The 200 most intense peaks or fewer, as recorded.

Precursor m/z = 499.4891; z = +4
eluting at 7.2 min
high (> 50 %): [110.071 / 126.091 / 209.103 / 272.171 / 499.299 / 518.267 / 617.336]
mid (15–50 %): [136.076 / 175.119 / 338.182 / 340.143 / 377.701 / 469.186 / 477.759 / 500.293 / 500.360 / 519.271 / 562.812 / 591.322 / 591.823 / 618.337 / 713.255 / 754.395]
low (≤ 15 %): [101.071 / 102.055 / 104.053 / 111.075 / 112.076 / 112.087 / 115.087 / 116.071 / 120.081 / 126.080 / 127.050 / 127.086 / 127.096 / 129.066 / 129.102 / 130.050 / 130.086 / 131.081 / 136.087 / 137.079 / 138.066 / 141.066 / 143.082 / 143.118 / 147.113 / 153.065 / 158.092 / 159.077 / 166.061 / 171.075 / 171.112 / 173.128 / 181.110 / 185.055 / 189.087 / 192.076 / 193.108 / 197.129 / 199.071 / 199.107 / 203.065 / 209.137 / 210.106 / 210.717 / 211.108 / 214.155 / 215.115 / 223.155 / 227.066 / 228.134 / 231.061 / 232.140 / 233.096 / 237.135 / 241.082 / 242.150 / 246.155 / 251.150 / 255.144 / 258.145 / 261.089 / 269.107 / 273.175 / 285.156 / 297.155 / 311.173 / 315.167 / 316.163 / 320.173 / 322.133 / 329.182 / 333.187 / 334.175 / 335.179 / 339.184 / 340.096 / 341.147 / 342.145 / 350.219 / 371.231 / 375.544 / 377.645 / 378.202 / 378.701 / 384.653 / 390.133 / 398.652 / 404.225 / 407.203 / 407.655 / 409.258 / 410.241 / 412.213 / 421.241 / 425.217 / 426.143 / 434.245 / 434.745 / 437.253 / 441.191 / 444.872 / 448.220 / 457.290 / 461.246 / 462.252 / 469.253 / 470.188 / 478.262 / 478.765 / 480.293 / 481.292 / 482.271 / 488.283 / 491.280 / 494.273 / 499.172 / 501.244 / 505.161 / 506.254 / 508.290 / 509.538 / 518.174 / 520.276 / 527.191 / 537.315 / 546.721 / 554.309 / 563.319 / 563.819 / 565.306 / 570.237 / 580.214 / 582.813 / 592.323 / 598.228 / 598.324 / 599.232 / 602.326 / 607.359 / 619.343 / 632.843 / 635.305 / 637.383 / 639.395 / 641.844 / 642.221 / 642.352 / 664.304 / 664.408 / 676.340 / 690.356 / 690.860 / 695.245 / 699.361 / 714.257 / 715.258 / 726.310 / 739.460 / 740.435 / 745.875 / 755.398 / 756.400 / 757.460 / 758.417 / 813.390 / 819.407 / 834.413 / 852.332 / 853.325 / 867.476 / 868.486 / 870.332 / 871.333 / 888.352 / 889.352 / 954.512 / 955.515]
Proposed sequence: AHMEEDTGK[Acetyl]SLHVGGATGR, confident
Modifications: acetylation on K9
Formula: C81H131N27O30S
Theoretical neutral mass: 1993.9276 Da
Explained intensity: 67%
Bonds covered: 17 of 18
Protein match: Aspartyl/glutamyl-tRNA(Asn/Gln) amidotransferase subunit B (gatB, Q9Z578)
Position in protein: 136-154
Species: Streptomyces coelicolor
Measured neutral mass: 1993.927 Da
Residues the ladder does not order: A1-H2
Peak identities:
101.07  internal-GA-CO
102.06  imm E
104.05  imm M
110.07  imm H
111.08  imm H M+1
112.09  imm R-NH3
126.09  imm K(ac)-NH3
127.10  imm K(ac)-NH3 M+1
129.07  internal-GA
131.08  internal-TG-CO
141.07  internal-TG-H2O
143.12  imm K(ac)
158.09  y1-NH3
159.08  internal-TG
175.12  y1
181.11  a2
209.10  b2
210.11  b2 M+1
215.12  y2-NH3
223.16  internal-LH-CO
228.13  internal-GK[Acetyl]
232.14  y2
233.10  internal-ME-CO
237.14  internal-HV
251.15  internal-LH
258.15  internal-K[Acetyl]S
261.09  internal-ME
269.11  internal-HM
285.16  internal-VGGA
297.16  internal-GK[Acetyl]S-H2O
311.17  internal-TGK[Acetyl]-H2O
315.17  internal-GK[Acetyl]S
316.16  y3-NH3
320.17  internal-SLH-H2O
322.13  b3-H2O
329.18  internal-TGK[Acetyl]
333.19  y3
338.18  internal-SLH
339.18  internal-SLH M+1
340.14  b3
341.15  b3 M+1
350.22  internal-LHV
371.23  internal-K[Acetyl]SL
375.54  y11^3+
377.70  y8^2+
378.20  y8^2+ M+1
378.70  y8^2+ M+2
390.13  internal-MEE
398.65  b7-H2O^2+
404.23  y4
407.66  b7^2+
434.25  y9^2+
434.75  y9^2+ M+1
437.25  internal-SLHV
441.19  a4
461.25  y5
462.25  y5 M+1
469.19  b4
470.19  b4 M+1
477.76  y10^2+
478.26  y10^2+ M+1
478.77  y10^2+ M+2
501.24  y6-NH3
505.16  internal-MEED
508.29  internal-K[Acetyl]SLH
518.27  y6
519.27  y6 M+1
520.28  y6 M+2
527.19  internal-HMEE
562.81  y11^2+
570.24  a5
580.21  b5-H2O
582.81  y12-NH3^2+
591.32  y12^2+
591.82  y12^2+ M+1
592.32  y12^2+ M+2
598.23  b5
599.23  b5 M+1
617.34  y7
618.34  y7 M+1
619.34  y7 M+2
632.84  y13-H2O^2+
641.84  y13^2+
690.36  y14-H2O^2+
690.86  y14-H2O^2+ M+1
695.25  b6-H2O
699.36  y14^2+
713.26  b6
714.26  b6 M+1
715.26  b6 M+2
754.40  y8
755.40  y8 M+1
756.40  y8 M+2
867.48  y9
868.49  y9 M+1
954.51  y10
955.52  y10 M+1

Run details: The sample is from Streptomyces coelicolor. Sample details: strain: M145; material: mycelium cells; medium: TSB with 50 mM glucose; time: log phase, 2 days. The digest was prepared with trypsin. Fragmentation was carried out by HCD, with Q Exactive HF-X as the instrument.